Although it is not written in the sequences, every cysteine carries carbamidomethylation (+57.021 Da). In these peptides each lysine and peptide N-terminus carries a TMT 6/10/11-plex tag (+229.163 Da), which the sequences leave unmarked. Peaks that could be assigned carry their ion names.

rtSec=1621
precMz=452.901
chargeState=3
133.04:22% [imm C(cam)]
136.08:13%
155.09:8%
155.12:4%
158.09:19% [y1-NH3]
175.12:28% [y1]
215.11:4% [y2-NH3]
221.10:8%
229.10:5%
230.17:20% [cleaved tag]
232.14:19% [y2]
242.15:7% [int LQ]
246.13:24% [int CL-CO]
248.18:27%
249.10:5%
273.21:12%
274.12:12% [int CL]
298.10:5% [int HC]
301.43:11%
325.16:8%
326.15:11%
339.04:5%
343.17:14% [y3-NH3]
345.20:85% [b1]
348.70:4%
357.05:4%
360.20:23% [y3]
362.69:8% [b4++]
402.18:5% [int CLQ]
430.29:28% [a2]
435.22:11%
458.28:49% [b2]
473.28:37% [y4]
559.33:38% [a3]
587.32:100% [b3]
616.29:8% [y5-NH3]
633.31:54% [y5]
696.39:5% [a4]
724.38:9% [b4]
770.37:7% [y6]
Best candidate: DLEHCLQGR
ID confidence: 0.99
Other contenders: none close
Formula: C53[13C]4H94N17[15N]O18S | Monoisotopic mass: 1355.6819 Da | Backbone bonds with an ion: 8 of 8 | Protein: Pleckstrin homology domain-containing family H member 1 (Plekhh1, Q80TI1)

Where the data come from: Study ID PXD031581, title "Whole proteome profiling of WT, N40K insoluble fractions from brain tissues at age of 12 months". Sample: Mus musculus. Sample details: run type: fraction series; material: hippocampus; time: 12 months of age; extract: RIPA-insoluble fraction (8 M urea, 2% SDS); tmt mix: wild type and N40K transgenic; fraction: 30. enzyme=trypsin. Run on Q Exactive HF, fragmented with HCD.